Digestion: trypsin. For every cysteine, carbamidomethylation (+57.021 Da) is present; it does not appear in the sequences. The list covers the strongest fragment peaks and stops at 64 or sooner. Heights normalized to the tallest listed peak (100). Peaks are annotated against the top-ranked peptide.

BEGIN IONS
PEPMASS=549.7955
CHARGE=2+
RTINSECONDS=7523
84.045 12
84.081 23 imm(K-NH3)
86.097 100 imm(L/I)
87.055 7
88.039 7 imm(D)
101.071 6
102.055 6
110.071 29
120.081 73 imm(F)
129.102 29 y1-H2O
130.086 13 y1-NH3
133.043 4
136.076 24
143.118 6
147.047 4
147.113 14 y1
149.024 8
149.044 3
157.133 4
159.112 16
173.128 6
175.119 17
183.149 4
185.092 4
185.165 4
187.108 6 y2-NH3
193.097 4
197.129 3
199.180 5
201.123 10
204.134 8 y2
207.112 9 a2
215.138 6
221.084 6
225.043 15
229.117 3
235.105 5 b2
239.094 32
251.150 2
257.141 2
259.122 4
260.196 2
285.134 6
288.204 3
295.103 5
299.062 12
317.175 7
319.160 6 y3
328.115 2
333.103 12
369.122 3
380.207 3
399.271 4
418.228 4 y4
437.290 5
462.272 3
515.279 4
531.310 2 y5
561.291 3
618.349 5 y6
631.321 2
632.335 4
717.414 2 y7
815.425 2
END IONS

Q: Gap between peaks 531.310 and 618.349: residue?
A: Spacing 87.039 -> serine (S), residue mass 87.032.

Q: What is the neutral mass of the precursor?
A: From (m/z − 1.00728) × 2 we get 1097.576 Da.

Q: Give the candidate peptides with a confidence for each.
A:
#1 FSFVSIVDGK (confidence 0.99)

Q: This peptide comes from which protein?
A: mRNA-decapping enzyme 2 (A0A3Q0KBW7), residues 346 to 355.

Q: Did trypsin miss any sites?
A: Zero.

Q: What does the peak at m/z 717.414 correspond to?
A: The m/z 717.414 peak is y7, meaning the last 7 residues (VSIVDGK), charge 1+.

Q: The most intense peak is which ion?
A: Identity of m/z 86.097: imm(L/I) - the immonium ion of leucine or isoleucine.